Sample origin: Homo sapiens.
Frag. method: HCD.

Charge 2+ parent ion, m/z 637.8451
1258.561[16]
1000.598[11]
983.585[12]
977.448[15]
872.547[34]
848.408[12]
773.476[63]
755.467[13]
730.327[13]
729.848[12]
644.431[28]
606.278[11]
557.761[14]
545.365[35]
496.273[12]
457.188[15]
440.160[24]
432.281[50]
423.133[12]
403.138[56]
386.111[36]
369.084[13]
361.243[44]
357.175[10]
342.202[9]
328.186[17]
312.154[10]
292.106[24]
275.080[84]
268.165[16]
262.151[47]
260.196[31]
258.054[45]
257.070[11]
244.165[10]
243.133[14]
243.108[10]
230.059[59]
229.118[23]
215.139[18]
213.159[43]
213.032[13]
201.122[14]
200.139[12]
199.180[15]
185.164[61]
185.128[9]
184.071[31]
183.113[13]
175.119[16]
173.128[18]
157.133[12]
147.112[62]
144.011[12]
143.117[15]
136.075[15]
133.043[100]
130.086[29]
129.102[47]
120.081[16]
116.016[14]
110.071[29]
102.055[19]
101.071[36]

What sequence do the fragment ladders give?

Precursor m/z = 637.8451, charge = 2+, neutral mass = 1273.676 Da.

y ladder from the C-terminus, baseline water + proton = 19.018:
y1 147.112: +128.094 = K
y2 260.196: +113.084 = L/I
y3 361.243: +101.047 = T
y4 432.281: +71.038 = A
y5 545.365: +113.084 = L/I
y6 644.431: +99.066 = V
y7 773.476: +129.045 = E
y8 872.547: +99.071 = V
y9 1000.598: +128.051 = Q
Spacing between the final y ion and MH+: 274.08 = maybe C(+57.02) + N; order not shown

b ions: N-terminus first, starting mass one proton (1.007):
b2 275.080: +274.073 = maybe C(+57.02) + N; order not shown
b3 403.138: +128.058 = Q

That gives (274.073 Da)QVEVLATLK; these steps do not settle the rest. L stands for leucine or isoleucine, which have the same mass.

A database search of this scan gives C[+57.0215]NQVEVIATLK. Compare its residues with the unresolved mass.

274.073: C[+57.0215]N, 274.074 by calculation
The whole peptide comes to 1273.670 Da, against 1273.676 measured.

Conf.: very likely
Fragment assignments: 101.071 = imm Q, 102.055 = imm E, 129.102 = y1-H2O, 130.086 = y1-NH3, 133.043 = a1, 147.112 = y1, 157.133 = internal IA-CO, 185.128 = internal IA, 185.164 = internal VI-CO, 201.122 = internal VE-CO, 213.159 = internal VI, 215.139 = internal TL, 229.118 = internal VE, 243.108 = internal NQ, 257.070 = b2-H2O, 258.054 = b2-NH3, 260.196 = y2, 275.080 = b2, 328.186 = internal VEV, 342.202 = internal EVI, 357.175 = internal QVE, 361.243 = y3, 386.111 = b3-NH3, 403.138 = b3, 432.281 = y4, 545.365 = y5, 644.431 = y6, 755.467 = y7-H2O, 773.476 = y7, 872.547 = y8, 1000.598 = y9